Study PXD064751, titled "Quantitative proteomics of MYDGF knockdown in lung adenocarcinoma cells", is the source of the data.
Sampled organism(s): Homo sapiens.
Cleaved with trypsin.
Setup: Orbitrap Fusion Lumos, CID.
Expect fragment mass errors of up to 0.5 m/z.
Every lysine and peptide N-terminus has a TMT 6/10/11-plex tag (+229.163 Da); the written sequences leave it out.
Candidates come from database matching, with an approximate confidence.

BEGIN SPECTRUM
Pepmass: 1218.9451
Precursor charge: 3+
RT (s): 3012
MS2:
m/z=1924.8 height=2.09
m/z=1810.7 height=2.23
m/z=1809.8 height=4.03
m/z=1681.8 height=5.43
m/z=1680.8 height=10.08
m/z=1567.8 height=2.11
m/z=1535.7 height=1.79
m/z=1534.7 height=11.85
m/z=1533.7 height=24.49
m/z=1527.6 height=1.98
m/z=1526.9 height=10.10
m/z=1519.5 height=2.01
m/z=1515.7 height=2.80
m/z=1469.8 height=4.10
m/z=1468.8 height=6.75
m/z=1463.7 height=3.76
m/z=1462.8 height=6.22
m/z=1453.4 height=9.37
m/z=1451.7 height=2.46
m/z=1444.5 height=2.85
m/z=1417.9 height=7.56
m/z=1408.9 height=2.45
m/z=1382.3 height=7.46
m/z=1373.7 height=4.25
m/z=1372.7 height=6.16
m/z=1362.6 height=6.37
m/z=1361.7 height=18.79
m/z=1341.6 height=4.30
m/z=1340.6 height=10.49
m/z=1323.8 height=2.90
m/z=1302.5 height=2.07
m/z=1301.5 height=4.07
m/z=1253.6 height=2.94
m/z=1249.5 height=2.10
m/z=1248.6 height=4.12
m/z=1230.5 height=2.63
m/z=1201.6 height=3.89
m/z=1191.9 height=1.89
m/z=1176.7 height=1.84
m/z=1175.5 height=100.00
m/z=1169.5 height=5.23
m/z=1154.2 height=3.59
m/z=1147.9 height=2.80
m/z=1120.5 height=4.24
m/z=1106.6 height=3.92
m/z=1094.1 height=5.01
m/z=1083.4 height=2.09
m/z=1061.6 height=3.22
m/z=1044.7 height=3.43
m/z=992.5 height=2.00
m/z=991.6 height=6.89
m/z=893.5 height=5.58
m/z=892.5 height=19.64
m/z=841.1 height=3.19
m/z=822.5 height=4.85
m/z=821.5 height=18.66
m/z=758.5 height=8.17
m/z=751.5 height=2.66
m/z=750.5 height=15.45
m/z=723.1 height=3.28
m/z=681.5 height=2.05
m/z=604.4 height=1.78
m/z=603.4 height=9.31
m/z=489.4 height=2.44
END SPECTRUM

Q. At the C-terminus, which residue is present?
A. That is leucine or isoleucine (L/I).

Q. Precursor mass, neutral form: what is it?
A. Subtract 1.00728 from the m/z and multiply the result by 3: 3653.813 Da.

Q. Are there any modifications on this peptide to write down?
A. Yes, oxidation on M5 and oxidation on M20.

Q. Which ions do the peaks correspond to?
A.
y2 +KI	489.4
y3 +N	603.4
y4 +F	750.5
y5 +A	821.5
y6 +A	892.5
y8 +DV	1106.6
y9 +M(ox)	1253.6
y10 +S	1340.6
y11 +Q	1468.8
y12 +V	1567.8
y16^2+	1061.6
b8	1120.5
b9 +Q	1248.6
b10 +I	1361.7
b11 +T	1462.8
b12 +A	1533.7
b13 +F	1680.8
b14 +E	1809.8
b15 +D	1924.8
b16^2+ +Y	1044.7
b17^2+ +V	1094.1
b19^2+ +QS	1201.6
b22^2+ +M(ox)DV	1382.3
b24^2+ +AA	1453.4
b25^2+ +F	1526.9
b27^3+ +NK	1175.5
y11-NH3	1451.7
b9-H2O	1230.5
b12-H2O	1515.7
b12-H2O^2+	758.5
y3 M+1	604.4
y4 M+1	751.5
y5 M+1	822.5
y6 M+1	893.5
b9 M+1	1249.5
y10 M+1	1341.6
b10 M+1	1362.6
b11 M+1	1463.7
y11 M+1	1469.8
b12 M+1	1534.7
b13 M+1	1681.8
b14 M+1	1810.7

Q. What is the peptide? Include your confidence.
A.
1. VGTDM(ox)LEEQITAFEDYVQSM(ox)DVAAFNKI (0.99)

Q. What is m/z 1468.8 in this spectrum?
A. At m/z 1468.8: y11, corresponding to the last 11 residues (QSMDVAAFNKI), charge 1+.